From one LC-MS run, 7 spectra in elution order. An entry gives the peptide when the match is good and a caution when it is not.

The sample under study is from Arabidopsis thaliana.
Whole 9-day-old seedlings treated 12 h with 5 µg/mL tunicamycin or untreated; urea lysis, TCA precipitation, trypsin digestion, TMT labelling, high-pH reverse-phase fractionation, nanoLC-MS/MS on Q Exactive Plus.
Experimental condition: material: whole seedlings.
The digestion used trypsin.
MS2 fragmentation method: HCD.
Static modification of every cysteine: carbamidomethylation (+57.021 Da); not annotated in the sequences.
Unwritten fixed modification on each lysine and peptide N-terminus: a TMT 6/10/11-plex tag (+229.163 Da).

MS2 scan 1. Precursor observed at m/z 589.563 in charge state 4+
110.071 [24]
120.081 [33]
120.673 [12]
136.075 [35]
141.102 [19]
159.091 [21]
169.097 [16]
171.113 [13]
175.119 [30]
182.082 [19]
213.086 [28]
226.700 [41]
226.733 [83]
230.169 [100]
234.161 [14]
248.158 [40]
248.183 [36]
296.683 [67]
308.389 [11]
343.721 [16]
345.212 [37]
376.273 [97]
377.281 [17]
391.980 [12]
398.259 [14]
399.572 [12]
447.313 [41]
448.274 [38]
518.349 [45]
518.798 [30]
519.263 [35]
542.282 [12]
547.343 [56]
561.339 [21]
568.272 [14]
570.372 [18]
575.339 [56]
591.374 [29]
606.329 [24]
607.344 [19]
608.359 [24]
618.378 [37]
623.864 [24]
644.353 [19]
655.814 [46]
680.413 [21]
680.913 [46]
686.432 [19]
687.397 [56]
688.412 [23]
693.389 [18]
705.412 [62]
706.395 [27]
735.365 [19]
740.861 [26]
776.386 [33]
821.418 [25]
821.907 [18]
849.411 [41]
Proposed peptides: {"FAVASVAAVSADAGGGAPAAAK and a calcium ion in place of two protons (+37.947 Da), position not fixed by the fragments": 0.90}
Fragment ions: y1 +K (376.273), y2 +A (447.313), y3 +A (518.349), y5 +PA (686.432), y5^2 (343.721), y13^2 (655.814), y15^2 +AV (740.861), y16^2 +A (776.386), b2 +FA (448.274), b3 +V (547.343), b4 +A (618.378), b5 +S (705.412), y11-NH3^2 (568.272), b5-H2O (687.397), imm F (120.081), whole tag (230.169), y1 iso1 (377.281)

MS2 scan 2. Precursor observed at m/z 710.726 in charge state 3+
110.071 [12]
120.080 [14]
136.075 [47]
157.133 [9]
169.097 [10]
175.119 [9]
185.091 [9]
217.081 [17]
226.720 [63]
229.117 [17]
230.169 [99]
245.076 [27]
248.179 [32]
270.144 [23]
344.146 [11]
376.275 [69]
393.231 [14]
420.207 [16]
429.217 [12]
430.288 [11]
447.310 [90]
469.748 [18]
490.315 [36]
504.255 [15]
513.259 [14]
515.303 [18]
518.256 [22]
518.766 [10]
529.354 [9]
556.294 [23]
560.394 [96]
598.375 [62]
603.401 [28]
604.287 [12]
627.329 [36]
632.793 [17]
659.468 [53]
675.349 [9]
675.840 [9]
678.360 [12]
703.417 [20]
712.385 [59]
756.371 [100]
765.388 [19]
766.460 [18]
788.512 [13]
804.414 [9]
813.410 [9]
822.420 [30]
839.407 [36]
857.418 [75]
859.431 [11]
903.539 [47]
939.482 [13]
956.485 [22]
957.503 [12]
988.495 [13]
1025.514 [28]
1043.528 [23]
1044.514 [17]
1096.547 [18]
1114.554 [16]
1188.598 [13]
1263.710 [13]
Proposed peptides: {"YYAETVSALN[+0.9840]EVLAK": 0.90}
Chemical formula: C92[13C]8H158N18[15N]2O30
Fragment ions: y1 +K (376.275), y2 +A (447.310), y3 +L (560.394), y4 +V (659.468), y5 +E (788.512), y6 +N[+0.9840] (903.539), b1 +Y (393.231), b2 +Y (556.294), b3 +A (627.329), b4 +E (756.371), b5 +T (857.418), b6 +V (956.485), b7 +S (1043.528), b8 +A (1114.554), y2-NH3 (430.288), b5-H2O (839.407), b7-H2O (1025.514), b8-H2O (1096.547), int. N[+0.9840]E-CO (217.081), int. LN[+0.9840] (229.117), int. N[+0.9840]E (245.076), int. N[+0.9840]EV (344.146), imm Y (136.075), whole tag (230.169), b6 iso1 (957.503), b7 iso1 (1044.514)

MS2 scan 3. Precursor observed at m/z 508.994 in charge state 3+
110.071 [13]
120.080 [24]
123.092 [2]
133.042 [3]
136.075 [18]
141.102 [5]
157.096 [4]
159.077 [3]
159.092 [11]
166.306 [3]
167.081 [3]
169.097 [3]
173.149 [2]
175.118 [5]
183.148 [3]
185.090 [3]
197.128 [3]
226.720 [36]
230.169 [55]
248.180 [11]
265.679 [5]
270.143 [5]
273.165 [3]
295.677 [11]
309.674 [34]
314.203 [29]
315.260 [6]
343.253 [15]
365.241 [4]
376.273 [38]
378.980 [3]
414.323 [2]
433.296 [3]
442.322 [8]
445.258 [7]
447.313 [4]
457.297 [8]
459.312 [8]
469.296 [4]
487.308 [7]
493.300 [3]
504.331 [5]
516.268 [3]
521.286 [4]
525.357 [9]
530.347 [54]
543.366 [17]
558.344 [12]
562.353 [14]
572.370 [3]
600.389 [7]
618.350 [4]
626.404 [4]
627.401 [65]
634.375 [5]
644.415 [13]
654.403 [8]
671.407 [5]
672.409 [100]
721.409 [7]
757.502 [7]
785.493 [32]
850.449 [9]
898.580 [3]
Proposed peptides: {"IVTEILPAT[-18.0106]K": 0.90}
Chemical formula: C66[13C]8H127N13[15N]2O18
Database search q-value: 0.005
Fragment ions: y1 +K (376.273), y2 +T[-18.0106] (459.312), y3 +A (530.347), y3^2 (265.679), y4 +P (627.401), y4^2 (314.203), b1 +I (343.253), b2 +V (442.322), b3 +T (543.366), b4 +E (672.409), b5 +I (785.493), b6 +L (898.580), b3-H2O (525.357), b4-H2O (654.403), a1 (315.260), a2 (414.323), a4 (644.415), a5 (757.502), int. PA-CO (141.102), int. PA (169.097), whole tag (230.169)

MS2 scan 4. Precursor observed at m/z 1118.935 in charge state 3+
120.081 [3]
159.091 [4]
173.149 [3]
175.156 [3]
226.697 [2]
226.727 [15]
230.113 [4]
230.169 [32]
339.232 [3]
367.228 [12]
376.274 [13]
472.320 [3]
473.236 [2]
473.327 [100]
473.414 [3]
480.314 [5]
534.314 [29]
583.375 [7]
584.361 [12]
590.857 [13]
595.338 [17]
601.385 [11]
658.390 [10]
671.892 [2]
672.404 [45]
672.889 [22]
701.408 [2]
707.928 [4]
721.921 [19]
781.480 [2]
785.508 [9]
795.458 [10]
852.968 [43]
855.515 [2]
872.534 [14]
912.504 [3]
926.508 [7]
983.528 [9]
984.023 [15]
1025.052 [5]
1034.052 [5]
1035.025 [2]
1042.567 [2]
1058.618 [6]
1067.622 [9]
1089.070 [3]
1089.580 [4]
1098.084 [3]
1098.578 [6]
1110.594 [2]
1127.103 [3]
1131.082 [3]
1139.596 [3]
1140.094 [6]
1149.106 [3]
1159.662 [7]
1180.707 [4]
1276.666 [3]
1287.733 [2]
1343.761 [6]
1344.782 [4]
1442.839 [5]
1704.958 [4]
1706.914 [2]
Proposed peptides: {"HIDKDLYVFDFNTQTWSIAQPK via the M+1 peak": 0.70, "HIDKDLYVFDFN[+0.9840]TQTWSIAQPK": 0.15, "HIDKDLYVFDFNTQ[+0.9840]TWSIAQPK": 0.10}
Deamidation and a 13C precursor both add about 1 Da.
Fragment ions, assuming the first: y1 +K (376.274), y2 +P (473.327), y3 +Q (601.385), y5 +IA (785.508), y6 +S (872.534), y7 +W (1058.618), y8 +T (1159.662), y9 +Q (1287.733), b1 +H (367.228), b2 +I (480.314), b3 +D (595.338), b5 +KD (1067.622), b5^2 (534.314), b6 +L (1180.707), b6^2 (590.857), b7 +Y (1343.761), b8 +V (1442.839), b8^2 (721.921), b9^2 +F (795.458), b10^2 +D (852.968), b11^2 +F (926.508), b12^2 +N (983.528), b13^2 +T (1034.052), b14^2 +Q (1098.084), y3-H2O (583.375), y3-NH3 (584.361), y6-NH3 (855.515), b13-H2O^2 (1025.052), b14-H2O^2 (1089.070), b15-H2O^2 (1139.596), b15-NH3^2 (1140.094), a1 (339.232), int. TQ (230.113), int. IDKD (701.408), imm F (120.081), imm W (159.091), whole tag (230.169), b12^2 iso1 (984.023), b14-H2O^2 iso1 (1089.580), b14^2 iso1 (1098.578), b7 iso1 (1344.782)

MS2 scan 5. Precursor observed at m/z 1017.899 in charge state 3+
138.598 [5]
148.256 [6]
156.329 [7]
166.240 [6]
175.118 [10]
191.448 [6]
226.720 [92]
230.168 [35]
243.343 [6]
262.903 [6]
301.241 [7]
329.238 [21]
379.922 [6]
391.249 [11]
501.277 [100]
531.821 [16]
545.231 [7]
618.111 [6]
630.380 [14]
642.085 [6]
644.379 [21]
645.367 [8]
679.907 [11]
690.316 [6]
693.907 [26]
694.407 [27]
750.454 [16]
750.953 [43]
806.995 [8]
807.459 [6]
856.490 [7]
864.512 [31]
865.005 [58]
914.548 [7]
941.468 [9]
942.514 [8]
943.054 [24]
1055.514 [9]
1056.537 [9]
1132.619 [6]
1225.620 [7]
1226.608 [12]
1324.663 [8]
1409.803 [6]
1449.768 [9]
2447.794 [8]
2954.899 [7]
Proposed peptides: {"GSW[+31.9898]IKPGAVLIDVGINPVEDPSAAR": 0.35}
Fragment ions: y1 +R (175.118), y5 (501.277), y9 (941.468), y10 +N (1055.514), y12 +GI (1225.620), y13 +V (1324.663), b5^2 (531.821), b8^2 +PGA (644.379), b9^2 +V (693.907), b10^2 +L (750.454), b11^2 +I (806.995), b12^2 +D (864.512), whole tag (230.168), b9^2 iso1 (694.407), b12^2 iso1 (865.005)

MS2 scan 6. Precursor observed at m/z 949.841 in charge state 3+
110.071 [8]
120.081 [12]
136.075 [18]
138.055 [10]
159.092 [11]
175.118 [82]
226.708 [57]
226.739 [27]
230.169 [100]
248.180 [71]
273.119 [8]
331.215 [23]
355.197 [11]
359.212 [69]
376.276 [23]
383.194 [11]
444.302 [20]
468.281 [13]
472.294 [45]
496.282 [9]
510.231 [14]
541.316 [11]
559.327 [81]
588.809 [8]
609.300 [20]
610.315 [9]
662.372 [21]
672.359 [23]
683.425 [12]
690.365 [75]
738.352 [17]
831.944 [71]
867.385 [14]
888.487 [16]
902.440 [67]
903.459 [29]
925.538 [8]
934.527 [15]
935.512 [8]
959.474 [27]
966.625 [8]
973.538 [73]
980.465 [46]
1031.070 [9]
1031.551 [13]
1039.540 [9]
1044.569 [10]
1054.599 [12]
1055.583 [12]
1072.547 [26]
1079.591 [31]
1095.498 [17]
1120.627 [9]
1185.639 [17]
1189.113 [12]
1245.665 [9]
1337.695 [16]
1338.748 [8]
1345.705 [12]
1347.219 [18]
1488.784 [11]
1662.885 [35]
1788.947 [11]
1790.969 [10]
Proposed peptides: {"EISMPN[+0.9840]GLLPLKDIEEVGYDR": 0.99}
Chemical formula: C121[13C]8H209N27[15N]2O40S
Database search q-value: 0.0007
Fragment ions: y1 +R (175.118), y4 +GYD (510.231), y5 +V (609.300), y6 +E (738.352), y7 +E (867.385), y8 +I (980.465), y9 +D (1095.498), y12 +PLK (1662.885), y12^2 (831.944), y13^2 +L (888.487), y15^2 +GL (973.538), y16^2 +N[+0.9840] (1031.070), y17^2 +P (1079.591), b1 +E (359.212), b2 +I (472.294), b3 +S (559.327), b4 +M (690.365), b6 +PN[+0.9840] (902.440), b7 +G (959.474), b8 +L (1072.547), b9 +L (1185.639), b13^2 (934.527), b15^2 +IE (1055.583), y2-NH3 (273.119), b3-H2O (541.316), b4-H2O (672.359), b13-H2O^2 (925.538), a1 (331.215), a2 (444.302), a4 (662.372), a8 (1044.569), int. PN[+0.9840]GL (383.194), int. PN[+0.9840]GLL (496.282), int. PLKD (683.425), imm Y (136.075), whole tag (230.169)

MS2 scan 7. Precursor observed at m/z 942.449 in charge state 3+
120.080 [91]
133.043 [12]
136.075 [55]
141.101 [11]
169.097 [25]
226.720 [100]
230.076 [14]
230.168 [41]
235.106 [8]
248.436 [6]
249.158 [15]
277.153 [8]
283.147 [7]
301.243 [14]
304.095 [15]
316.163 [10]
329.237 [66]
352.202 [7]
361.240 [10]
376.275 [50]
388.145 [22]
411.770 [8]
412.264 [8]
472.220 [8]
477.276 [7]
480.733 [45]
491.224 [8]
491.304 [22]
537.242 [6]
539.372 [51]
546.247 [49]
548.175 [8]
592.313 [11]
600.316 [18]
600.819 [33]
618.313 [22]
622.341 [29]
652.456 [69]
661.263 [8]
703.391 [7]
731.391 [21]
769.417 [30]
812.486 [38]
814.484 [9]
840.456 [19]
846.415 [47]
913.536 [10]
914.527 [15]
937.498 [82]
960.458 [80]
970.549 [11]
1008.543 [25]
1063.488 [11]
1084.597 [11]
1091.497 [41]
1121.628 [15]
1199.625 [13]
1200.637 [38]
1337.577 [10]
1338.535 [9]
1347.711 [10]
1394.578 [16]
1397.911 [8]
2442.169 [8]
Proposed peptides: {"QYN[-17.0265]LDNMMDGFYIAPAFMDK": 0.50, "Q[-17.0265]YNLDNMMDGFYIAPAFMDK": 0.20}
The peaks do not settle the modification site.
Fragment ions, assuming the first: y1 +K (376.275), y2 +D (491.304), y3 +M (622.341), y4 +F (769.417), y5 +A (840.456), y6 +P (937.498), y7 +A (1008.543), y8 +I (1121.628), b3 +QYN[-17.0265] (618.313), b4 +L (731.391), b5 +D (846.415), b6 +N (960.458), b7 +M (1091.497), b9 +MD (1337.577), b10 +G (1394.578), b3-H2O (600.316), a4 (703.391), int. AP-CO (141.101), int. AP (169.097), int. DN (230.076), int. YI-CO (249.158), int. YI (277.153), int. MDG (304.095), int. PAF (316.163), imm F (120.080), imm Y (136.075), whole tag (230.168)